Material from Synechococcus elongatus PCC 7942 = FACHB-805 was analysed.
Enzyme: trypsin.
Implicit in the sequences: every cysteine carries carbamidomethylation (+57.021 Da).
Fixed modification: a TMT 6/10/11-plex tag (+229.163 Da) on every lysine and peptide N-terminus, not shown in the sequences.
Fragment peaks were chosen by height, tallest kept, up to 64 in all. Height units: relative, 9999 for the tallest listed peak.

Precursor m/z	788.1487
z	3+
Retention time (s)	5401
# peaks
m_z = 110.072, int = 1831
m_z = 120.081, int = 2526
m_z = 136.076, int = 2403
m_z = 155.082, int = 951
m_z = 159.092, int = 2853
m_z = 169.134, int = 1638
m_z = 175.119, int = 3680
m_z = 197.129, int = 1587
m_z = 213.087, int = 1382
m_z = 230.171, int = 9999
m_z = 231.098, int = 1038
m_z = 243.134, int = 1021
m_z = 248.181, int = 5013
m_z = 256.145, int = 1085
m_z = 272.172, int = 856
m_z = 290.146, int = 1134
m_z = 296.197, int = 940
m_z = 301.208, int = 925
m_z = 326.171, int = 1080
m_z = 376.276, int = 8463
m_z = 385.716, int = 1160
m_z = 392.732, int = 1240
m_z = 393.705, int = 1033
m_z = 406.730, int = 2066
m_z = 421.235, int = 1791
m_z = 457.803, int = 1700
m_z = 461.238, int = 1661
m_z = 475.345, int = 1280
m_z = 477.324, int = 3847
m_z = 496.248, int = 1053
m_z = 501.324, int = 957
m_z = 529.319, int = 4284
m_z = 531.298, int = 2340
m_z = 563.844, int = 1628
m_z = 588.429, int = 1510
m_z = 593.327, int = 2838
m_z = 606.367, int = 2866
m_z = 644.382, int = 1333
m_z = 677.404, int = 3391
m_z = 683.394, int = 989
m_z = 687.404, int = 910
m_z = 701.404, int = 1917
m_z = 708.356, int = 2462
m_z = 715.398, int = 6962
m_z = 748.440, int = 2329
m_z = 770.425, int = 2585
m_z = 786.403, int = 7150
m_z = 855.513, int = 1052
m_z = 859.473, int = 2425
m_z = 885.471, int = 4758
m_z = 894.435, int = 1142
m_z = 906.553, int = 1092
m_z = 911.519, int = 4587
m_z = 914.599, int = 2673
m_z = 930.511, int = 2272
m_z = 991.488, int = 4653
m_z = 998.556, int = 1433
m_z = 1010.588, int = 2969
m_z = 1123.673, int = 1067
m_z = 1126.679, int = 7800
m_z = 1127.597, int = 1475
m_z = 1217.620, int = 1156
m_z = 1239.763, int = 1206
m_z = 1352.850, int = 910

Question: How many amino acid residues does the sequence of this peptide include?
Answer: 17 residues in total.

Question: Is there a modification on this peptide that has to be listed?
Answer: No reportable modification.

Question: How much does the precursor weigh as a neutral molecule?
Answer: 2361.424 Da, which is the difference m/z − 1.00728 multiplied by 3.

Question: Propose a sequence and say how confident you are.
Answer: GLEWPVVIIPDLTAKPR (almost certain, 99%)

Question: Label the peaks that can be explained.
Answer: 230.171 -> whole tag; 1126.679 -> y8; 715.398 -> b4; 911.519 -> b6; 529.319 -> b3; 175.119 -> y1; 1010.588 -> b7; 159.092 -> immonium W; 914.599 -> y6; 457.803 -> y6++; 563.844 -> y8++; 1239.763 -> y9; 326.171 -> int(IPD); 1123.673 -> b8; 855.513 -> int(PDLTAK); 501.324 -> a3; 296.197 -> int(PVV); 1352.850 -> y10; 687.404 -> a4; 272.172 -> y2
Probable co-eluting peptide: ACPLDVLEM[Oxidation]VPWDGCK [z=3] - 376.276 -> y1; 461.238 -> b2; 593.327 -> y3; 708.356 -> y4; 786.403 -> b5; 885.471 -> b6; 894.435 -> y5; 991.488 -> y6; 998.556 -> b7; 1127.597 -> b8